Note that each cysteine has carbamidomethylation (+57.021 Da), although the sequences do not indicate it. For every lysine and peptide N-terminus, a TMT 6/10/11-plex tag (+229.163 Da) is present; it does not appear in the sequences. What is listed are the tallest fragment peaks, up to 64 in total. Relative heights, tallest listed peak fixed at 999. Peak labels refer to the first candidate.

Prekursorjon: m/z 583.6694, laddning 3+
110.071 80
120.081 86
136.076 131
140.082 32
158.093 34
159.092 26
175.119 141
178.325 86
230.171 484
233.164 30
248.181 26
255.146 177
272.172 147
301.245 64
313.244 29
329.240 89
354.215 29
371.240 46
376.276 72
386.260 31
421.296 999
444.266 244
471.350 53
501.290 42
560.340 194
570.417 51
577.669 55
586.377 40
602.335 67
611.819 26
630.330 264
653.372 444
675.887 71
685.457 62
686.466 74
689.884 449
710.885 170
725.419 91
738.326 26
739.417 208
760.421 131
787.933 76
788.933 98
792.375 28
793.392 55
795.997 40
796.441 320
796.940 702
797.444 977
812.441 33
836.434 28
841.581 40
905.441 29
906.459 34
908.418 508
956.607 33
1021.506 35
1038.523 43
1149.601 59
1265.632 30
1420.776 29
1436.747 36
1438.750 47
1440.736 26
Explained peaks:
imm. Y: 136.076
y1-NH3: 158.093
y1: 175.119
cleaved tag: 230.171
y2-NH3: 255.146
y2: 272.172
a1: 301.245
b1: 329.240
y3-NH3: 354.215
y3: 371.240
y5(2+): 421.296
b2: 444.266
internal-LK: 471.350
b3: 501.290
y7(2+): 560.340
internal-LKV: 570.417
parent-H2O(3+): 577.669
internal-DLK: 586.377
a4: 602.335
b4: 630.330
y9(2+): 653.372
b8(2+): 689.884
y10(2+): 710.885
b9(2+): 739.417
b5: 793.392
y5: 841.581
b6: 908.418
y6: 956.607
b7: 1021.506
y10: 1420.776
Sequence: VDGEYDLKVPR, probability 0.99
Modifications: only the fixed ones; Monoisotopic mass: 1747.9874 Da; Error: -0.6 ppm; Intensity explained: 60%; Bonds covered: 10 of 10; Protein: Vacuolar protein sorting-associated protein 33B (VPS33B, Q9H267); Position in protein: 497-507; Taxon: Homo sapiens; Measured neutral mass: 1747.986 Da; Order not fixed by the main ion series: none

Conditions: Material from Homo sapiens was analysed. Experimental condition: material: cultured cells. Digestion: trypsin. MS/MS on Orbitrap Fusion Lumos, fragmentation by HCD.